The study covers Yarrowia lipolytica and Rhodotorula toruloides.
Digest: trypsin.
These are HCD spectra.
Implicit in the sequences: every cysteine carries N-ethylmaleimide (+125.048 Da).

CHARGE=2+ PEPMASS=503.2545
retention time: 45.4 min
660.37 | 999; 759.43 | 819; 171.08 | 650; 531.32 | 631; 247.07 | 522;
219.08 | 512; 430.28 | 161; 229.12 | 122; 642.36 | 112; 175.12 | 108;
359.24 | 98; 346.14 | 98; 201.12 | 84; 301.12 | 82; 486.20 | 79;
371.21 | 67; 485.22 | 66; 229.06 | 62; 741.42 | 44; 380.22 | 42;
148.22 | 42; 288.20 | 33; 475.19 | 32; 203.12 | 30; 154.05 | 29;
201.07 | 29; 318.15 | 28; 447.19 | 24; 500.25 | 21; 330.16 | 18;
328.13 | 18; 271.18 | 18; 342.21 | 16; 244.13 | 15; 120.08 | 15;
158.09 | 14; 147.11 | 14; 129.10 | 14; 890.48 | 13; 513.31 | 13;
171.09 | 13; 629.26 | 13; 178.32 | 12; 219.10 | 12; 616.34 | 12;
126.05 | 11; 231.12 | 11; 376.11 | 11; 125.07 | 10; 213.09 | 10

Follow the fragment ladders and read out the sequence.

The uncharged mass of the precursor at m/z 503.2545 (2+) is 1004.494 Da.

The y series is read from the C-terminus and starts from water plus a proton (19.018):
y1 175.12: +156.10 = R
y2 288.20: +113.08 = L/I
y3 359.24: +71.04 = A
y4 430.28: +71.04 = A
y5 531.32: +101.04 = T
y6 660.37: +129.05 = E
y7 759.43: +99.06 = V
y8 890.48: +131.05 = M
Mass difference, last y ion to MH+: 115.02 = perhaps D

b series, read from the N-terminus, beginning at a proton (1.007):
b2 247.07: +246.06 = possibly D + M (order not shown)
b3 346.14: +99.07 = V
b4 475.19: +129.05 = E

That gives [115.02]MVETAALR; these steps do not settle the rest. Read L as L or I.

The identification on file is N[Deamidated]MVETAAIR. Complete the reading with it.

Gap 115.02 -> N[Deamidated] (115.027)
Its calculated mass is 1004.496 Da, and the precursor gives 1004.494.

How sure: 99%
Annotated peaks:
175.12	y1+
288.20	y2+
359.24	y3+
430.28	y4+
531.32	y5+
660.37	y6+
759.43	y7+
380.22	y7++
890.48	y8+
247.07	b2+
346.14	b3+
475.19	b4+
158.09	y1-NH3+
271.18	y2-NH3+
342.21	y3-NH3+
513.31	y5-H2O+
642.36	y6-H2O+
741.42	y7-H2O+
371.21	y7-H2O++
229.06	b2-H2O+
328.13	b3-H2O+
629.26	b6-H2O+
219.08	a2+
318.15	a3+
447.19	a4+
201.12	internal VE-CO
203.12	internal MV-CO
229.12	internal VE
231.12	internal MV
244.13	internal TAA
330.16	internal VET